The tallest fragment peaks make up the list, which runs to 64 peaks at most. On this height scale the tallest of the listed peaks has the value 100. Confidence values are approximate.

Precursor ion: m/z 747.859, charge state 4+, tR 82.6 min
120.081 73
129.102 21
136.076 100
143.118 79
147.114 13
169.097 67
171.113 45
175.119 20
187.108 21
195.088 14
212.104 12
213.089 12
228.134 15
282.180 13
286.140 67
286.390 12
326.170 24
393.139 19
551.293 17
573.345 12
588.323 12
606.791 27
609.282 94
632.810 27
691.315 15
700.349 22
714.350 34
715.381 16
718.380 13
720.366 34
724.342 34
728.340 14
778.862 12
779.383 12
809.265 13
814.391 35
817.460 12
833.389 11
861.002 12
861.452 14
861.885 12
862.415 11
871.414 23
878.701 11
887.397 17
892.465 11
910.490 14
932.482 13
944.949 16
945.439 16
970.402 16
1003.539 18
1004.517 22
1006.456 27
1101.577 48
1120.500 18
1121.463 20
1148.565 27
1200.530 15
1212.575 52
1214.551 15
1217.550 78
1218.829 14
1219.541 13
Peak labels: {"175.119": "y1 +R", "588.323": "y4 +YIH", "1006.456": "y8", "1120.500": "y9 +N", "1217.550": "y10 +P", "609.282": "y10 2+", "171.113": "b2 +GL", "286.140": "b3 +D", "728.340": "b7", "814.391": "y6-H2O", "143.118": "a2", "700.349": "a7", "212.104": "int(PN)", "228.134": "int(IN)", "393.139": "int(NYD)", "120.081": "imm. F", "136.076": "imm. Y"}
Suggested sequence: GLDVEDVKFVINYDYPNSSEDYIHR via the M+1 peak [85%]
Calculated mass: 2986.3985 Da; Protein: Probable ATP-dependent RNA helicase DDX5 (DDX5, P17844); Taxon: Homo sapiens; Order not fixed by the main ion series: G1-L2, V4-V7, K8-Y15, S18-D21, Y22-H24

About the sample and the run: The sample was prepared from Homo sapiens. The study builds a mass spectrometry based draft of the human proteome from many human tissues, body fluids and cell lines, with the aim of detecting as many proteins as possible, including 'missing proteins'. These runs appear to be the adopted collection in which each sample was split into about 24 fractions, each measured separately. The protease used was trypsin. The spectra were recorded with HCD fragmentation.